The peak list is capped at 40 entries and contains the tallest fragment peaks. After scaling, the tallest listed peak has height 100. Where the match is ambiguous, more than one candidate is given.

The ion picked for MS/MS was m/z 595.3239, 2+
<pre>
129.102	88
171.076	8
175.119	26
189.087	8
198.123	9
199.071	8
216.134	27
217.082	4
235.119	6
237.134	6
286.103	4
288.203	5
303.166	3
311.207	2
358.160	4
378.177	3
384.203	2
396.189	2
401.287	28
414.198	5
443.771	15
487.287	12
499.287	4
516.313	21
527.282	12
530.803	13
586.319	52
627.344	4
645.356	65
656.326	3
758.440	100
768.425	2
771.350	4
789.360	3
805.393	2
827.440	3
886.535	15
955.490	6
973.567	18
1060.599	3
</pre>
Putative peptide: SKVTEEDLLR - toss-up, 55% / SKVTEELDLR - long shot, 20%
Two adjacent residues could be the other way round.
Interpreted peaks (top candidate):
  175.119 y1
  288.203 y2
  401.287 y3
  516.313 y4
  645.356 y5
  216.134 b2
  789.360 b7
  499.287 y4-NH3
  627.344 y5-H2O
  198.123 b2-H2O
  527.282 b5-H2O
  656.326 b6-H2O
  771.350 b7-H2O
  586.319 parent-H2O++
  358.160 int. EDL

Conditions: The sample comes from Homo sapiens. Experimental condition: strain: MDA-MB-231; material: cell lysate; extract: RNA pull-down with biotinylated antisense probe, on-bead tryptic digest. Protease used: trypsin. The peptide ions were fragmented by HCD; the mass spectrometer was Orbitrap Exploris 480.